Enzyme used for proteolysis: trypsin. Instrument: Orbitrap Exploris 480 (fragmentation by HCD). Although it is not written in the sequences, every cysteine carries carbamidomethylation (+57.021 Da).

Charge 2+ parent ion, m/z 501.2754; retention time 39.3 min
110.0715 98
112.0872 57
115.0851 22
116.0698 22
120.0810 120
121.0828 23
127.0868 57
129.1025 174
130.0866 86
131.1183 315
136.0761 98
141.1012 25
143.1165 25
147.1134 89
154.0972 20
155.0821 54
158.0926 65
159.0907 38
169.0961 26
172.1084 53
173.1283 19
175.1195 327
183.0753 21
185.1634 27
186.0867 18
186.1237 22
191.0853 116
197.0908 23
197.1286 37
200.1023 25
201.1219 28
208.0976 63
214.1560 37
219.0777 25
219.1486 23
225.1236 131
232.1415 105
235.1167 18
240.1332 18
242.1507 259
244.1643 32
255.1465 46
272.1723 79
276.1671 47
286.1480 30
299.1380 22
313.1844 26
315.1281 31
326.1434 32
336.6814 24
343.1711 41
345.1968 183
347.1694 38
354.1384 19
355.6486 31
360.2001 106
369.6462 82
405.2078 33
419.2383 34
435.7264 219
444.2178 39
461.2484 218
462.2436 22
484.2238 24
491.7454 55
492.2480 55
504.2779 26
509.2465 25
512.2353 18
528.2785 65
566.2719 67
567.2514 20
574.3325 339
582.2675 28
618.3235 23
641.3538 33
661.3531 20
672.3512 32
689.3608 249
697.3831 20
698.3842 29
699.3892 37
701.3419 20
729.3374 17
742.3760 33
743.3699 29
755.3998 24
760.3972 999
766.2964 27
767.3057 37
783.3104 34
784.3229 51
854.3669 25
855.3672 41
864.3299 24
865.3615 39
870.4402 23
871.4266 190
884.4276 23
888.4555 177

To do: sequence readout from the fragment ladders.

The precursor sits at m/z 501.2754 with charge 2+, so the neutral mass is 1000.536 Da.

From the C-terminus, the y series, with water plus one proton (19.018) as its origin:
y1 175.1195: +156.1017 = R
y3 360.2001: +185.0806 = tentatively A + N, or G + Q, order unknown
y4 461.2484: +101.0483 = T
y5 574.3325: +113.0841 = L/I
y6 689.3608: +115.0283 = D
y7 760.3972: +71.0364 = A
y8 888.4555: +128.0583 = Q
From the final y ion to the whole peptide (MH+): 113.09 = L/I

The b series goes from the N-terminus, and its starting value is a proton (1.007):
b2 242.1507: +241.1434 = tentatively L/I + Q, order unknown
b3 313.1844: +71.0337 = A

Result: LQADLT{185.0806}R, incomplete where a mass is shown. L stands for leucine or isoleucine, which have the same mass.

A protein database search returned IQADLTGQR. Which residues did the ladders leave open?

- GQ: calculated 185.080, observed 185.0806
The whole peptide comes to 1000.530 Da, against 1000.536 measured.

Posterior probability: 0.99
Assigned peaks:
175.1195,y1
360.2001,y3
461.2484,y4
574.3325,y5
689.3608,y6
760.3972,y7
888.4555,y8
242.1507,b2
313.1844,b3
158.0926,y1-NH3
343.1711,y3-NH3
444.2178,y4-NH3
743.3699,y7-NH3
870.4402,y8-H2O
871.4266,y8-NH3
435.7264,y8-H2O++
225.1236,b2-NH3
214.1560,a2
172.1084,QA-CO internal
186.0867,GQ internal
200.1023,QA internal
315.1281,QAD internal
112.0872,immonium R-NH3
Further peaks fit a co-eluting peptide: IREELNENVETR [z=3] - y2 276.1671, y3 405.2078, y4 504.2779, b4 528.2785, y5 618.3235